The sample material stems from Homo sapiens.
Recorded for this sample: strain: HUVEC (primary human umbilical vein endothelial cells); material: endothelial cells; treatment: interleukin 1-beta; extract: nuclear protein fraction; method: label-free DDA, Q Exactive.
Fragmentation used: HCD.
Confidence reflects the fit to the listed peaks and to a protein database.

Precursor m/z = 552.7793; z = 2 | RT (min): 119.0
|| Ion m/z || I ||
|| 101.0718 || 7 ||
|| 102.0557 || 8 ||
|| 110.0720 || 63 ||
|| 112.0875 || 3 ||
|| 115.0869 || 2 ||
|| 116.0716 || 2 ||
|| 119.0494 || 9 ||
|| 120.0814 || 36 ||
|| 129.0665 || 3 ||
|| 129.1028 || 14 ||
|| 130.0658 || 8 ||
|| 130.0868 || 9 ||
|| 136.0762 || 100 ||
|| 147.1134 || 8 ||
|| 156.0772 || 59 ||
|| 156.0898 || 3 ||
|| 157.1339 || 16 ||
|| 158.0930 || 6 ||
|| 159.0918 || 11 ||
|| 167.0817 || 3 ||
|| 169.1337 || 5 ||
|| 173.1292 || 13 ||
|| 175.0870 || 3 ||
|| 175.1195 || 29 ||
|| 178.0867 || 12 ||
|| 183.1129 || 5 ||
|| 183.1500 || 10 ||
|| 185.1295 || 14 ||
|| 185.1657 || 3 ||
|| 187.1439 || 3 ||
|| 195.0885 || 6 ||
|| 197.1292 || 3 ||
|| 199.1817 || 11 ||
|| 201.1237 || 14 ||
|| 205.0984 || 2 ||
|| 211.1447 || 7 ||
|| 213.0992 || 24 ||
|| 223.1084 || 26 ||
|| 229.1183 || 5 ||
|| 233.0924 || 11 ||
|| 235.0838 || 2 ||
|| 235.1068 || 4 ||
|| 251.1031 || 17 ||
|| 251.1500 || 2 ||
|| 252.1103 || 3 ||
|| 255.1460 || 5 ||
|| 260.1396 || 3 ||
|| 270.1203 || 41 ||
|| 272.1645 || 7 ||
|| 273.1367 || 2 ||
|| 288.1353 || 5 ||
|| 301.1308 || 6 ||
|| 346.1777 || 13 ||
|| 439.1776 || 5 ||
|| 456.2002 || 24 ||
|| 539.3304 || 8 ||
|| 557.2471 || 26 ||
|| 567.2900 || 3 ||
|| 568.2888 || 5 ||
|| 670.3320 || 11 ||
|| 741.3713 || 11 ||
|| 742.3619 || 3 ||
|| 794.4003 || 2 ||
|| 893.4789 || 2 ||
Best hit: YSIAITWGGH
Conf.: very strong
Mods: none; Molecular formula: C52H73N13O14; Theoretical neutral mass: 1103.5400 Da; Mass error: +3.7 ppm; Cleavages seen: 8 of 9
Peak annotations: imm H 110.07 | imm Y 136.08 | y1 156.08 | int. IA-CO 157.13 | imm W 159.09 | int. SI-CO 173.13 | int. SI-H2O 183.11 | int. IA 185.13 | y2-H2O 195.09 | int. SI 201.12 | y2 213.10 | a2 223.11 | b2-H2O 233.09 | b2 251.10 | y3-H2O 252.11 | int. TW-CO 260.14 | y3 270.12 | int. TW 288.14 | int. WGG 301.13 | b3-H2O 346.18 | y4 456.20 | y5 557.25 | y6 670.33 | y7 741.37